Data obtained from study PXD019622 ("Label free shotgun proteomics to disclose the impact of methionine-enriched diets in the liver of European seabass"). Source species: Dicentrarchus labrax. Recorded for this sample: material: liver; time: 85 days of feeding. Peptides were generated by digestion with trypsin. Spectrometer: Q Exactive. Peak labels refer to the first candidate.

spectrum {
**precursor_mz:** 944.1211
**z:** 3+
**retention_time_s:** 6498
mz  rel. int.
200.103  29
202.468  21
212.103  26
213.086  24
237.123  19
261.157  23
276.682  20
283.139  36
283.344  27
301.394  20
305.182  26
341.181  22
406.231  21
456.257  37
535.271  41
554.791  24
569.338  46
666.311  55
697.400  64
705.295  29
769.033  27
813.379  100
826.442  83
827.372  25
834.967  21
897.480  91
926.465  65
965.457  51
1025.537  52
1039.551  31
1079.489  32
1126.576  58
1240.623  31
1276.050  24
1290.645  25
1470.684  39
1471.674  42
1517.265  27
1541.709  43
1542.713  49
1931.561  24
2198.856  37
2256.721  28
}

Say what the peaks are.
y3+ +SAK 305.182
y4+ +T 406.231
y5+ +E 535.271
y6+ +M 666.311
y7+ +F 813.379
y8+ +L 926.465
y9+ +L 1039.551
y11+ +NS 1240.623
y13+ +DD 1470.684
y14+ +A 1541.709
b4+ 456.257
b5+ +L 569.338
b6+ +Q 697.400
b7+ +E 826.442
b8+ +A 897.480
b9+ +Q 1025.537
b10+ +T 1126.576
b10-H2O++ 554.791
int. AQ 200.103
y14+ iso1 1542.713

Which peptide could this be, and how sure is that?
  RAVELQEAQTYADDNSLLFMETSAK: 0.99